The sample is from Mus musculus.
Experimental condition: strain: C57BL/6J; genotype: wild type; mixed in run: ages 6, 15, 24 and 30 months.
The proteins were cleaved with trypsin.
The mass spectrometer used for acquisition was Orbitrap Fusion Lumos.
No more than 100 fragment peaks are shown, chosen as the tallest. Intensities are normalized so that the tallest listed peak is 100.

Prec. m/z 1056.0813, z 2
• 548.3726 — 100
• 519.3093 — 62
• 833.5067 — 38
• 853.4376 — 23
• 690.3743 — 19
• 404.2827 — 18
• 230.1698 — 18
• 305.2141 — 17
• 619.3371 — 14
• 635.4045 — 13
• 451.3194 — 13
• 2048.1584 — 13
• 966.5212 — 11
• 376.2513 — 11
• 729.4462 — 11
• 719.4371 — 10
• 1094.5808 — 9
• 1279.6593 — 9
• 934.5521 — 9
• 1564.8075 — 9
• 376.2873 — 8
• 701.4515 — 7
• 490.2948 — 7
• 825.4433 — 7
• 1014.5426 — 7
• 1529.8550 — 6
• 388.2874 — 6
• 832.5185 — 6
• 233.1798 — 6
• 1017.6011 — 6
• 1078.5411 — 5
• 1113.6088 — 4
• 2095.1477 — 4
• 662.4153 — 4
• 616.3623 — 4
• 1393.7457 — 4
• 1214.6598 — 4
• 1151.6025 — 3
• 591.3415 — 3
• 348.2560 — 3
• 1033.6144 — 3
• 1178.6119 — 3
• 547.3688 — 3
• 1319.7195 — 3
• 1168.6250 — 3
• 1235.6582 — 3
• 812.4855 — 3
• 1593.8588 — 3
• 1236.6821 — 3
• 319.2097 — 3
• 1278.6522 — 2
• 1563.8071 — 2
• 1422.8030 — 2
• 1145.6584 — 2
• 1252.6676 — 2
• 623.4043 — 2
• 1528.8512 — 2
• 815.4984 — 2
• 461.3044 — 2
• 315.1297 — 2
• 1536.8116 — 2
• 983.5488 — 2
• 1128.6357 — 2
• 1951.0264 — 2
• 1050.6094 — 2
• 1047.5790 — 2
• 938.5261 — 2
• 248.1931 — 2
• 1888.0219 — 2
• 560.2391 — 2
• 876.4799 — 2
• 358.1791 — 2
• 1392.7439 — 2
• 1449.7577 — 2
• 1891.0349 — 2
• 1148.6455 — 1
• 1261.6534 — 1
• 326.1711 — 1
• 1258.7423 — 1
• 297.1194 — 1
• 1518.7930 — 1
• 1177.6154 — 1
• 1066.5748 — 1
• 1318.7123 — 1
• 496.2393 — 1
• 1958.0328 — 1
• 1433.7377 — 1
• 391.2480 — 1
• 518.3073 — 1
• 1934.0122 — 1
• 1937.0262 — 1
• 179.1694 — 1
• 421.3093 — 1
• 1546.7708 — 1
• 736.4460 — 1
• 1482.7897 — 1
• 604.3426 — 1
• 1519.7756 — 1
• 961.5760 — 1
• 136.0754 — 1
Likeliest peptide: [TMTpro]-VDPIM[Oxidation]SDVTPTSPK[TMTpro] (0.99)
Mods: a TMTpro tag on the N-terminus, oxidation on M5 and a TMTpro tag on K14; Chemical formula: C80[13C]14H157N17[15N]4O30S; Bonds covered: 13 of 13; Source protein: Nascent polypeptide-associated complex subunit alpha, muscle-specific form (Naca, P70670); Location: 811-824; Organism: Mus musculus; Neutral mass: 2110.148 Da; Order not fixed by the main ion series: none
Fragment matches: 451.32 is y1, 548.37 is y2, 635.40 is y3, 736.45 is y4, 833.51 is y5, 934.55 is y6, 1033.61 is y7, 1148.65 is y8, 404.28 is b1, 519.31 is b2, 616.36 is b3, 729.45 is b4, 876.48 is b5, 1078.54 is b7, 1177.62 is b8, 1278.65 is b9, 815.50 is y5-H2O, 1318.71 is y10-CH4SO, 1528.85 is y12-CH4SO, 812.49 is b5-CH4SO, 1014.54 is b7-CH4SO, 1113.61 is b8-CH4SO, 1214.66 is b9-CH4SO, 376.29 is a1, 701.45 is a4, 326.17 is int. DPI, 358.18 is int. PIM[Oxidation], 560.24 is int. PIM[Oxidation]SD, 305.21 is tag ion